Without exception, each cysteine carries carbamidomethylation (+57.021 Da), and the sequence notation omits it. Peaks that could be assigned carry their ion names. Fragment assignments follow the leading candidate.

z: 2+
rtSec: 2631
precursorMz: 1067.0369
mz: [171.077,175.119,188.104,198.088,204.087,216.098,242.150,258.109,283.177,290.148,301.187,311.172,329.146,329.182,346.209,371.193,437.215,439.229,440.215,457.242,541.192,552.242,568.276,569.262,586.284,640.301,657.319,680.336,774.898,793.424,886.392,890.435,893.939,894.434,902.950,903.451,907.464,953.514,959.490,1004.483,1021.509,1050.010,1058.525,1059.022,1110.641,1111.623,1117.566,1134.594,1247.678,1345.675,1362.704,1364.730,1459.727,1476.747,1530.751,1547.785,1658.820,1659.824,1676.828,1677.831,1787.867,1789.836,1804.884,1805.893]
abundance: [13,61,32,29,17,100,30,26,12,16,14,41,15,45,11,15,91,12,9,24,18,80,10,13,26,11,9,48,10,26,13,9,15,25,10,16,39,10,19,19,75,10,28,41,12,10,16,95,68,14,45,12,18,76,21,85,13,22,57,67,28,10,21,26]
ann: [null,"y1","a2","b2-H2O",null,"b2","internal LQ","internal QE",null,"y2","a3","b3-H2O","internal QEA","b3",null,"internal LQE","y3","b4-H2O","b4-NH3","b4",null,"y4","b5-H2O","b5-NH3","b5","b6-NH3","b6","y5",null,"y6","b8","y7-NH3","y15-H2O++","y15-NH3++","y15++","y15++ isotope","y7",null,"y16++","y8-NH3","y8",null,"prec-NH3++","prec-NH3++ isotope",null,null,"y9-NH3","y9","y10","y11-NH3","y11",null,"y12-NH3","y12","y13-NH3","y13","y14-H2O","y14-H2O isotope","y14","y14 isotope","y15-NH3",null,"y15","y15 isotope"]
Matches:
- NTLQEANDILNNLKDFDR 99%
Formula: C90H145N27O33
Monoisotopic mass: 2132.0498 Da
Error: +4.4 ppm
Explained intensity: 92%

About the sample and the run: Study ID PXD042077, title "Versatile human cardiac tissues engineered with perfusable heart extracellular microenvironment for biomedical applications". Taxonomy: Sus scrofa domesticus. The sample: material: decellularized heart extracellular matrix hydrogel. Digestion was done with trypsin. Mass spectrometer Q Exactive HF, fragmentation HCD.